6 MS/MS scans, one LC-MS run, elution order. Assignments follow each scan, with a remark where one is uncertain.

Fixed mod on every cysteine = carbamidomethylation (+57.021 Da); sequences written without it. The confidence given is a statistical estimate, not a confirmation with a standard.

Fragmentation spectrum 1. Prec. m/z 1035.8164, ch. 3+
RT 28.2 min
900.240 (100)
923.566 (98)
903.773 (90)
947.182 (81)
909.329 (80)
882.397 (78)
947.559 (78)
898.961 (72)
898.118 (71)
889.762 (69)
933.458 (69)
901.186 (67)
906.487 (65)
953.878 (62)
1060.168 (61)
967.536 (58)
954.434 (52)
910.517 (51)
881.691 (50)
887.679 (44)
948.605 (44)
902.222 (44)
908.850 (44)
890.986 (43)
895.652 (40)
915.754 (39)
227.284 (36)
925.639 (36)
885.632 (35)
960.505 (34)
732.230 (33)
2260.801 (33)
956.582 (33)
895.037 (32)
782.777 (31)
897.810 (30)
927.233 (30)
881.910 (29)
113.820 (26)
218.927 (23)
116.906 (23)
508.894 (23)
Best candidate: unknown

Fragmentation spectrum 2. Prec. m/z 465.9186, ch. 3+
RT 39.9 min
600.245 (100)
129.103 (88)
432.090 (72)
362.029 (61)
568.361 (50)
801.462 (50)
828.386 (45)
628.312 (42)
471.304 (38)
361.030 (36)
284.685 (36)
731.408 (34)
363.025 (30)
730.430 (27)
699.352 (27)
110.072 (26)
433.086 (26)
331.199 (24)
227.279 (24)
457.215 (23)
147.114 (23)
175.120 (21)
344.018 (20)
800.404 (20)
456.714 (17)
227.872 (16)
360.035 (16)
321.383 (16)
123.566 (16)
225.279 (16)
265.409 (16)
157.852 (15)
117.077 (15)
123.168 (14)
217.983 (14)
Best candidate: RNEIDAEPPAKR
How sure: 90%
Modifications: none; Molecular formula: C58H98N20O20; Precursor mass error: +5.3 ppm; Explained intensity: 23%
Peak labels: 175.120 [y1]; 471.304 [y4]; 568.361 [y5]; 284.685 [y5++]; 628.312 [b5]; 699.352 [b6]; 828.386 [b7]

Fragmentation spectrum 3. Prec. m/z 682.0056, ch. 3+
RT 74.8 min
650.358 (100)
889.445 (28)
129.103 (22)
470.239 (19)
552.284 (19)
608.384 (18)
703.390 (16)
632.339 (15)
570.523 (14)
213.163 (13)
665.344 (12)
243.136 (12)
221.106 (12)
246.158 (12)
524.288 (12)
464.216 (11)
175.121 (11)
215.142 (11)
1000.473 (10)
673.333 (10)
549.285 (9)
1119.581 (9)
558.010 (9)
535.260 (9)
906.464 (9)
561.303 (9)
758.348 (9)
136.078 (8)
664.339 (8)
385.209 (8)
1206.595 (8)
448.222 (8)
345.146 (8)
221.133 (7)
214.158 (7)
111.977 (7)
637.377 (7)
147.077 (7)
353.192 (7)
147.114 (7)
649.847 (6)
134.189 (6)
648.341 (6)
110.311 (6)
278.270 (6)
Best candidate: LEAAVAQSEQQGEAALSDAR
How sure: 90%
Modifications: none; Molecular formula: C83H138N26O34; Precursor mass error: +4.0 ppm; Explained intensity: 23%
Peak labels: 175.121 [y1]; 246.158 [y2]; 448.222 [y4]; 561.303 [y5]; 632.339 [y6]; 889.445 [y9]; 243.136 [b2]; 385.209 [b4]; 1000.473 [y10-NH3]; 215.142 [a2]; 345.146 [QSE internal]

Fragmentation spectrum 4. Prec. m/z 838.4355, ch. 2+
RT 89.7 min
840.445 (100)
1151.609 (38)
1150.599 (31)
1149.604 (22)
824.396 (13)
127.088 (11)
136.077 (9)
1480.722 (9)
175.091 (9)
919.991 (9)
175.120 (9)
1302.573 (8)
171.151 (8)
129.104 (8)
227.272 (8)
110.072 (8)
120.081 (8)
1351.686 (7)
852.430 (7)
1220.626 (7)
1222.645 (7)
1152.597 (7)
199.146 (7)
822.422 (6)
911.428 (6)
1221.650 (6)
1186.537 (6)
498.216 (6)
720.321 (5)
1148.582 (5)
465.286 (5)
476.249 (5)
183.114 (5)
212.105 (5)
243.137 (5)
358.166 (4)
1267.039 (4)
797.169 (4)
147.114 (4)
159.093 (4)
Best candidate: unidentified

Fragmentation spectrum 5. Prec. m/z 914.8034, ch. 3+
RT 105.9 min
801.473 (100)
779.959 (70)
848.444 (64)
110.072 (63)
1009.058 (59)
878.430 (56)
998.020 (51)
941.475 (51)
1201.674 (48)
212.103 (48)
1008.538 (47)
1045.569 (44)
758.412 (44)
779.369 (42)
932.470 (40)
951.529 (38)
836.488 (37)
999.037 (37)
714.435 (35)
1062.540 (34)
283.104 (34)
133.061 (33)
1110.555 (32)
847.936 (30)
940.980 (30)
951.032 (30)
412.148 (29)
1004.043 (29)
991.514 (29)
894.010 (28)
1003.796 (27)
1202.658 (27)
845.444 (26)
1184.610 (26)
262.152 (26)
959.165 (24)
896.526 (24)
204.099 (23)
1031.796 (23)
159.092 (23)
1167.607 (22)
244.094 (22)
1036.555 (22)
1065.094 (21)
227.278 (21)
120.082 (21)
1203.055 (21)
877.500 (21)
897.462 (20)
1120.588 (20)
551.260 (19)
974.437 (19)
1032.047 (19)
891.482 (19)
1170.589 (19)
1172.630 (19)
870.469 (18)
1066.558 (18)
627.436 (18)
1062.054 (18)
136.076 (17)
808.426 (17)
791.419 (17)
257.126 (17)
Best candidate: no peptide assigned

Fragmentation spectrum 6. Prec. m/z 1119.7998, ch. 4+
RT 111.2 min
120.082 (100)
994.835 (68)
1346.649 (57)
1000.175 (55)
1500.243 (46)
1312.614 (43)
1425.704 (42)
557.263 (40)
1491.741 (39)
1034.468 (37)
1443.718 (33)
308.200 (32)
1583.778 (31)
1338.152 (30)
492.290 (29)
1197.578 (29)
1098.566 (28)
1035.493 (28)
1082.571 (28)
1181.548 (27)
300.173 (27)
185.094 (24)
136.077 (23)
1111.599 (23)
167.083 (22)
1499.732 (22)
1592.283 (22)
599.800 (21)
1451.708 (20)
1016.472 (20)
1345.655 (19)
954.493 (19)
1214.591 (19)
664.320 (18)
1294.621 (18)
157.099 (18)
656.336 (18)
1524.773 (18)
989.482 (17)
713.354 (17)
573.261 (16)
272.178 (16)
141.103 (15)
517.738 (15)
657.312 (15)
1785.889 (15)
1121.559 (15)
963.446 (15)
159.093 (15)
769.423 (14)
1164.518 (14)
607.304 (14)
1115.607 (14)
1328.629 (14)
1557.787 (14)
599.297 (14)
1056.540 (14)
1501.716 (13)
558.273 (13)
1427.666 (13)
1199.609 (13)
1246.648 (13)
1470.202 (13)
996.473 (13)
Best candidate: LWESMSTQAFLPSPPLPSDM[Oxidation]LTYTELVLDDQGQLVHMNR
How sure: 85%
Modifications: oxidation on M20; Molecular formula: C198H307N49O63S3; Precursor mass error: +4.8 ppm; Explained intensity: 54%
Peak labels: 557.263 [y4]; 656.336 [y5]; 769.423 [y6]; 954.493 [y8]; 1082.571 [y9]; 1197.578 [y10]; 599.297 [y10++]; 1312.614 [y11]; 1425.704 [y12]; 713.354 [y12++]; 1524.773 [y13]; 1499.732 [y26++]; 1000.175 [y26+++]; 1214.591 [y32+++]; 300.173 [b2]; 963.446 [b8]; 1034.468 [b9]; 1181.548 [b10]; 1294.621 [b11]; 1785.889 [b16]; 1016.472 [b9-H2O]; 1164.518 [b10-NH3]; 272.178 [a2]; 157.099 [PS-CO internal]; 167.083 [PS-H2O internal]; 185.094 [PS internal]; 308.200 [PPL internal]; 120.082 [imm F]; 136.077 [imm Y]; 159.093 [imm W]; 1500.243 [y26++ 13C]

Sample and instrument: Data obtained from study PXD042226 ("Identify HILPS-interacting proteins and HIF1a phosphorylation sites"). The sample is from Homo sapiens. The sample: material: RNA pull-down eluate; treatment: bait: biotinylated antisense HILPS RNA (control). The proteins were cleaved with trypsin. The instrument was Q Exactive, and the fragmentation method was HCD.